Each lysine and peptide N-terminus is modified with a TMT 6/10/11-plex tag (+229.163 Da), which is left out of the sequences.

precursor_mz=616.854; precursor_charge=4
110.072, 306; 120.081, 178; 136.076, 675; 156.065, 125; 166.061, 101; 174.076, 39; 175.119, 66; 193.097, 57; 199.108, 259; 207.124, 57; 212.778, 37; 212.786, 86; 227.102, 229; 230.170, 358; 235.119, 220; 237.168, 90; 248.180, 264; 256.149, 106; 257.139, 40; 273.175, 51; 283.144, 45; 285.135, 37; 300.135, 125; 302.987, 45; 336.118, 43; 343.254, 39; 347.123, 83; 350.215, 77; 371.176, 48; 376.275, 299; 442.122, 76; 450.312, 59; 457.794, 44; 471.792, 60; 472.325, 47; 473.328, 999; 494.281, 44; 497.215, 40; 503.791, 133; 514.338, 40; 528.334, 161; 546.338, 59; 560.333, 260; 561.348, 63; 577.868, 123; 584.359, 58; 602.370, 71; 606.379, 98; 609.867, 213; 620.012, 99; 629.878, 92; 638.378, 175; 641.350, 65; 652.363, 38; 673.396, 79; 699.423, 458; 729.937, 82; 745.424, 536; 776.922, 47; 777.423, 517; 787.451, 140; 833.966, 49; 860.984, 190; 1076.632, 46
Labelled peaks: [(376.275, "y1 +K"), (473.328, "y2 +P"), (237.168, "y2++"), (602.370, "y3 +E"), (699.423, "y4 +P"), (350.215, "y4++"), (503.791, "b5++"), (560.333, "b6++ +L"), (609.867, "b7++ +V"), (638.378, "b8++ +G"), (777.423, "b10++ +YD"), (833.966, "b11++ +L"), (584.359, "y3-H2O"), (199.108, "PE-CO internal"), (227.102, "PE internal"), (336.118, "GYD internal"), (136.076, "Y immonium"), (230.170, "whole tag")]
ID: KGM(+15.99)NTLVGYDLVPEPK (confidence 99%)
Modifications: oxidation on M3; Bond coverage: 10 of 15; Protein: Cytochrome c oxidase subunit 5A, mitochondrial (COX5A, A0A5F5Q0G4); Species: Equus caballus; Order taken from the database: K1-T5, Y9-D10

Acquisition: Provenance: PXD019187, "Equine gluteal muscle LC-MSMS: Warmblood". The sample originates from Equus caballus. The study asks which molecular changes drive myofibrillar myopathy (MFM) in Warmblood horses. Gluteus medius biopsies from 5 MFM and 4 control Warmblood horses were profiled by TMT10 quantitative proteomics alongside a separate mRNA-seq dataset. Recorded for this sample: strain: Warmblood; material: gluteus medius muscle; mixed groups: myofibrillar myopathy and control horses in one TMT10 set; extract: RIPA buffer protein extract, tryptic peptides. Protein cleavage by trypsin. The instrument used was Q Exactive HF.